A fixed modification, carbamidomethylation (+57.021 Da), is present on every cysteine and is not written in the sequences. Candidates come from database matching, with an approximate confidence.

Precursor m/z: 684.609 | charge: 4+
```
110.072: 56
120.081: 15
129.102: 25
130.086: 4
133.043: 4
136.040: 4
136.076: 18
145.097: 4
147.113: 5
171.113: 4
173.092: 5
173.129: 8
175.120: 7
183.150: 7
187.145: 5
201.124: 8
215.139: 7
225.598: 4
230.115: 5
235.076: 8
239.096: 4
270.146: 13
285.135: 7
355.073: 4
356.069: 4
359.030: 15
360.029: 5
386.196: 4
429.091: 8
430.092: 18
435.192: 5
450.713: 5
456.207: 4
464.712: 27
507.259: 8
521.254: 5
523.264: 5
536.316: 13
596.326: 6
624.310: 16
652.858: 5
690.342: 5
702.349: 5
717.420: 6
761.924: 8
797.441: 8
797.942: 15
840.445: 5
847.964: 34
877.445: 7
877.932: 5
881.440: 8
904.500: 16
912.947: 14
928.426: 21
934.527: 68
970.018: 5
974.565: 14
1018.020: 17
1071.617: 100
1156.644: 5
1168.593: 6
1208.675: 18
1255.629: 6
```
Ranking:
  HFKEEGAEITANSLHPGSITTNLLR - good, 90%
Modifications: none | Formula: C119H191N35O39 | Calculated mass: 2734.4038 Da | Bonds covered: 10 of 24 | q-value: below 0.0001 | Protein match: Short-chain dehydrogenase TIC 32, chloroplastic (LOC101255321, A0A3Q7HW68) | Species: Solanum lycopersicum | Residues whose order the peaks leave open: H1-F2, K3-E8, N12-L14, G17-I19, T20-L24
Ion assignments:
110.072	immonium H
120.081	immonium F
145.097	internal TA-CO
173.092	internal TA
173.129	internal SL-CO
175.120	y1+
187.145	internal IT-CO
201.124	internal SL
215.139	internal IT
285.135	b2+
464.712	b8++
521.254	b9++
536.316	y10++
596.326	y11-NH3++
717.420	y6+
761.924	y14++
797.441	y15++
797.942	y15++ M+1
847.964	y16++
881.440	b16++
904.500	y17++
928.426	b8+
974.565	y9+
1071.617	y10+
1208.675	y11+

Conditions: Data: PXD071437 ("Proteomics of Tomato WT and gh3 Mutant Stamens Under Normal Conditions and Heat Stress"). The sample analysed here came from Solanum lycopersicum. Sample details: strain: Micro-Tom; material: stamens from 10 mm floral buds. Digest: trypsin. Instrument for these spectra: Q Exactive.